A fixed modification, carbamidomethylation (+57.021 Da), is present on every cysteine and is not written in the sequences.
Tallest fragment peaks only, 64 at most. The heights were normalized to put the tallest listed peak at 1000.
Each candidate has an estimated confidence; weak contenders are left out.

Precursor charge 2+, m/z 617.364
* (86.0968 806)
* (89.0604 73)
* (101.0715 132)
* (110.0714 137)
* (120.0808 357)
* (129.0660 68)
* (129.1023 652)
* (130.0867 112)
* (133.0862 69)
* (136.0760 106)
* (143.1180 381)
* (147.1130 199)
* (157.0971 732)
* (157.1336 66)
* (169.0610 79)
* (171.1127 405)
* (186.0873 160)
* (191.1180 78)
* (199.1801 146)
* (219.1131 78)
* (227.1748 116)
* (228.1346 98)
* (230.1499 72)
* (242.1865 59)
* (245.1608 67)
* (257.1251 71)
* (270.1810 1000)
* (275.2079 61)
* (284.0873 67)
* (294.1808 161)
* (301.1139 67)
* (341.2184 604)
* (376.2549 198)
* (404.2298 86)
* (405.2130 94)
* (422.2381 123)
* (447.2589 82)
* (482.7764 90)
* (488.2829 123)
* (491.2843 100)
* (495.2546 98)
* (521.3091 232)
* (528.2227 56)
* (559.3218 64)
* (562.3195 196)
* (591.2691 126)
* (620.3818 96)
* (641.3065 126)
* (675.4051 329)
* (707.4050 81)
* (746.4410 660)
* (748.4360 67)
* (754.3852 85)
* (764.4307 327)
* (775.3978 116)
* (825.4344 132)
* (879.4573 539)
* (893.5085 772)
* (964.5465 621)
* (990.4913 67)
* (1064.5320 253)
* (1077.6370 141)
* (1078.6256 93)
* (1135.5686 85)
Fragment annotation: 147.1130 (y1) | 275.2079 (y2) | 376.2549 (y3) | 491.2843 (y4) | 562.3195 (y5) | 675.4051 (y6) | 746.4410 (y7) | 893.5085 (y8) | 447.2589 (y8++) | 964.5465 (y9) | 482.7764 (y9++) | 1077.6370 (y10) | 157.0971 (b1) | 270.1810 (b2) | 341.2184 (b3) | 488.2829 (b4) | 559.3218 (b5) | 130.0867 (y1-NH3) | 129.1023 (a1) | 242.1865 (a2) | 191.1180 (internal AF-CO) | 219.1131 (internal AF) | 230.1499 (internal TK) | 86.0968 (L/I immonium) | 120.0808 (F immonium)
Sequence: (carb)-LLAFALADTKK (almost certain)
Elemental formula: C57H96N14O16; Theoretical neutral mass: 1232.7129 Da; Matched intensity: 60%; Backbone bonds with an ion: 10 of 10; Species: Homo sapiens; Residues the ladder does not order: none

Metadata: Origin (species): Homo sapiens. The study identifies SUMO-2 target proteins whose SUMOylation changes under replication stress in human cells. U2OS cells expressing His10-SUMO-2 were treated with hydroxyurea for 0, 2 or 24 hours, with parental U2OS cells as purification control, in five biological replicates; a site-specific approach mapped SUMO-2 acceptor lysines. Conditions of this sample: strain: U2OS; treatment: hydroxyurea; time: 24 h; extract: His10-SUMO-2 conjugate purification (denaturing). Protein cleavage by trypsin. The peptide ions were fragmented by HCD.